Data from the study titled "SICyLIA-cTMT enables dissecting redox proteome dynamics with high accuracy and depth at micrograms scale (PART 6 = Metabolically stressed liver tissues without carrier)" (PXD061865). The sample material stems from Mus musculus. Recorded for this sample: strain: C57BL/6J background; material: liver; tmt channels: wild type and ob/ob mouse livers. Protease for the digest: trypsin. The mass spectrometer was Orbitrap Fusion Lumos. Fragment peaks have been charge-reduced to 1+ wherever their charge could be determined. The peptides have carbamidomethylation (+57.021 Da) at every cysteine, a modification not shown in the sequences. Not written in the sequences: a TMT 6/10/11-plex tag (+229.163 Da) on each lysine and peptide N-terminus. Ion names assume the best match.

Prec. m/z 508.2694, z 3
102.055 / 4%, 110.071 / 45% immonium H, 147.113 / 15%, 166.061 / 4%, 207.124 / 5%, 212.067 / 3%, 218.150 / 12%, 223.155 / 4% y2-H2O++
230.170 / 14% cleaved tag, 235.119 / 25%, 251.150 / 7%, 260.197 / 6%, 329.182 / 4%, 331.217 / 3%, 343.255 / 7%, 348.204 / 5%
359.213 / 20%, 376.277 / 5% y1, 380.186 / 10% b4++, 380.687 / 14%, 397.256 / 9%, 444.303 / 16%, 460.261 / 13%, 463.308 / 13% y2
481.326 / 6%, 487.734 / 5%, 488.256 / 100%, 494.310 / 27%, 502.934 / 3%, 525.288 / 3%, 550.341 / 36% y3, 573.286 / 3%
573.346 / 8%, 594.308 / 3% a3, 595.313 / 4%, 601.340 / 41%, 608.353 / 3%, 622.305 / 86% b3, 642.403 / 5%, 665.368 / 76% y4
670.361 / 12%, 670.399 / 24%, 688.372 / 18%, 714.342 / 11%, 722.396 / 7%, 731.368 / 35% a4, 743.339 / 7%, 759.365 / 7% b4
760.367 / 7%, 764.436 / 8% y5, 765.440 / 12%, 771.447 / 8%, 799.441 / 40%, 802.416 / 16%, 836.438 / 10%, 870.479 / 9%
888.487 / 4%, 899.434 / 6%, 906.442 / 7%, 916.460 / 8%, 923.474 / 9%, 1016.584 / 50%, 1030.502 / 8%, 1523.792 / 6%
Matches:
#1 YDNHVDSSK (0.98)
Modifications: only the fixed ones
Calculated monoisotopic mass: 1521.7829 Da
Precursor mass error: +2.3 ppm
Intensity explained: 34%
Cleavages seen: 6 of 8
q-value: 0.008
Protein: Cingulin (Cgn, P59242)
Precursor neutral mass: 1521.786 Da
Order not shown by the fragments: Y1-N3